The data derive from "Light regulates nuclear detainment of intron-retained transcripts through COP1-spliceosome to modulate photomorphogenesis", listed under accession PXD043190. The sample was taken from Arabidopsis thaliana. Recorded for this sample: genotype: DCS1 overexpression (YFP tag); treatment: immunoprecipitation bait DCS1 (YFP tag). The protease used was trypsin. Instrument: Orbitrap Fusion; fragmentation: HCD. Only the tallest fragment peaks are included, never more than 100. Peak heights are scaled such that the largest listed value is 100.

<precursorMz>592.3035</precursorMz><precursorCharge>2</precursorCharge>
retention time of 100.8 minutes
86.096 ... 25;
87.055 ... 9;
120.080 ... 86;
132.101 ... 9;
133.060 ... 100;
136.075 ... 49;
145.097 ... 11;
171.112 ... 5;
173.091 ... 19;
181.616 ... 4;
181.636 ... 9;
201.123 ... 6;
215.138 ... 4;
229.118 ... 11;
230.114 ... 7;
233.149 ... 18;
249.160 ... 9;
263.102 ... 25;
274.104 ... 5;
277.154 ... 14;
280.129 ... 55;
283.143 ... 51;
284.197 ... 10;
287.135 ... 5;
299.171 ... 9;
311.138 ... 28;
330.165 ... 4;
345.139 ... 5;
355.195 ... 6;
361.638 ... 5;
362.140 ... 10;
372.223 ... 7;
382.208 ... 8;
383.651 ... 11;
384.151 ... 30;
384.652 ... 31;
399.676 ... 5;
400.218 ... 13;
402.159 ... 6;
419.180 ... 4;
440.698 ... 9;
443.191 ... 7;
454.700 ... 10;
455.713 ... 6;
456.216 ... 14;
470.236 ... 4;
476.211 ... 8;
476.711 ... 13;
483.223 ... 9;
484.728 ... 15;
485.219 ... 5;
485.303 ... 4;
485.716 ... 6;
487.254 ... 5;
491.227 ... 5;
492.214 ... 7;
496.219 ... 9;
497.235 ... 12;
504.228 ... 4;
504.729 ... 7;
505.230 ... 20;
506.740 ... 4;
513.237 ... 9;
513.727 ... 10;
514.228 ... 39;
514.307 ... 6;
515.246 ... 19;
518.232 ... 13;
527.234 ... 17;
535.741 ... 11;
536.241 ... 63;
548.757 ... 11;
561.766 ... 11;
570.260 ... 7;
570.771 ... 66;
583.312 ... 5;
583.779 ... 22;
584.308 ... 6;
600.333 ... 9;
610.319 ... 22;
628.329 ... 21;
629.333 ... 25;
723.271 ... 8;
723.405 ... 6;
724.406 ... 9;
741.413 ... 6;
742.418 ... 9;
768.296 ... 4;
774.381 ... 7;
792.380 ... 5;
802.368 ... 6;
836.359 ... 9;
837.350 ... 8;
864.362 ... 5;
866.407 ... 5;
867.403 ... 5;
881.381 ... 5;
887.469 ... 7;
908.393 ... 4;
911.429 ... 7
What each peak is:
- 133.060: y(1)
- 280.129: y(2)
- 443.191: y(3)
- 229.118: b(2)
- 330.165: b(3)
- 515.246: b(6)
- 628.329: b(7)
- 741.413: b(8)
- 263.102: y(2)-17
- 497.235: b(6)-18
- 610.319: b(7)-18
- 723.405: b(8)-18
- 201.123: a(2)
- 600.333: a(7)
- 230.114: int. TGA
- 274.104: int. DTG
- 284.197: int. GLI
- 287.135: int. TGAG
- 299.171: int. GAGL
- 345.139: int. DTGA
- 86.096: immonium L/I
- 87.055: immonium N
- 120.080: immonium F
- 136.075: immonium Y
Assignment: LDTGAGLIYFN
Chance of being right: 99%
Modified residues: none
Chemical formula: C55H82N12O17
Calculated monoisotopic mass: 1182.5921 Da
Matched intensity: 36%
Cleavages seen: 7 of 10
Measured neutral mass: 1182.592 Da
Specificity: one end was not made by the enzyme
Stretches of unproven order: L1-D2, G4-G6